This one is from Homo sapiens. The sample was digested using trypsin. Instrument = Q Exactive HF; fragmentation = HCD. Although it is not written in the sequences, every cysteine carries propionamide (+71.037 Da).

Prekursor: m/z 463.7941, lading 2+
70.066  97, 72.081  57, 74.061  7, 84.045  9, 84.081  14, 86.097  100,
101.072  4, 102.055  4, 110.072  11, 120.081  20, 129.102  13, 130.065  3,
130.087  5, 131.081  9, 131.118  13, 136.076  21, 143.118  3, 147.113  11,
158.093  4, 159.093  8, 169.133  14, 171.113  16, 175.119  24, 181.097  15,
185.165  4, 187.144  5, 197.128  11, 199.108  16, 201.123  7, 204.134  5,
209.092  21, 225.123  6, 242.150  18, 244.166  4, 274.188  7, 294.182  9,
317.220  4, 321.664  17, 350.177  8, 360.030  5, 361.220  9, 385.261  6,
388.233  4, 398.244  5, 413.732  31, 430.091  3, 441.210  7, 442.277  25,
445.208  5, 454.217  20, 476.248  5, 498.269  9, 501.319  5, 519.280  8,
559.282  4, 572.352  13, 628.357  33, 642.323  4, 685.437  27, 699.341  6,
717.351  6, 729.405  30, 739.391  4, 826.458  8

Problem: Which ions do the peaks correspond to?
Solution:
ion	m/z
y(1)	175.12
y(3)	388.23
y(4)	501.32
y(5)	572.35
y(6)	685.44
b(2)	242.15
y(1)-NH3	158.09
b(2)-NH3	225.12
imm. V	72.08
imm. Q-NH3	84.05
imm. L/I	86.10
imm. Q	101.07

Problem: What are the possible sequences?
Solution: LQLALVNR, 98%